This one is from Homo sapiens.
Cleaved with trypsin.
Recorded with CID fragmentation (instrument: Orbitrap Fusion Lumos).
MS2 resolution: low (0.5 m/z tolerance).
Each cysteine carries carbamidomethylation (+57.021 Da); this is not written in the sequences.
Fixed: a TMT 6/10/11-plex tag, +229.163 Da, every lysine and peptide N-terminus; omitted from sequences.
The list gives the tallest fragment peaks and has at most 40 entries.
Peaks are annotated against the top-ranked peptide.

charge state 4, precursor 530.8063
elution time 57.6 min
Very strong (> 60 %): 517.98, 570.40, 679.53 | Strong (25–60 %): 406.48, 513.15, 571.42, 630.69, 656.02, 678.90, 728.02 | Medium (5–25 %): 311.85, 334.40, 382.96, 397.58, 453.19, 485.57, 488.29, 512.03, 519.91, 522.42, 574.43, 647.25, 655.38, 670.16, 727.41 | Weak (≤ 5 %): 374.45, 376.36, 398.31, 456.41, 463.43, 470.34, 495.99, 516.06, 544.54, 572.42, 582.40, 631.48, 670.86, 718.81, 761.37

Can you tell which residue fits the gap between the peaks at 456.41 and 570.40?
The distance between the peaks is 113.99, which fits the residue mass of asparagine (N), 114.04.

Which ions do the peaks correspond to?
376.36: y1, 463.43: y2, 406.48: y5++, 630.69: y9++, 678.90: y10++, 453.19: y10+++, 727.41: y11++, 485.57: y11+++, 517.98: y12+++, 456.41: b2, 570.40: b3, 334.40: b4++, 655.38: b10++, 571.42: b3 iso1

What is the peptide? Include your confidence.
1. LLNPPPPVHDPNHSK | 99%

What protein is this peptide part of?
KAT8 regulatory NSL complex subunit 1 (KANSL1, Q7Z3B3), residues 771 to 785.

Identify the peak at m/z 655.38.
m/z 655.38: b10++, the first 10 residues (LLNPPPPVHD), charge 2+.

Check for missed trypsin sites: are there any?
The peptide contains none.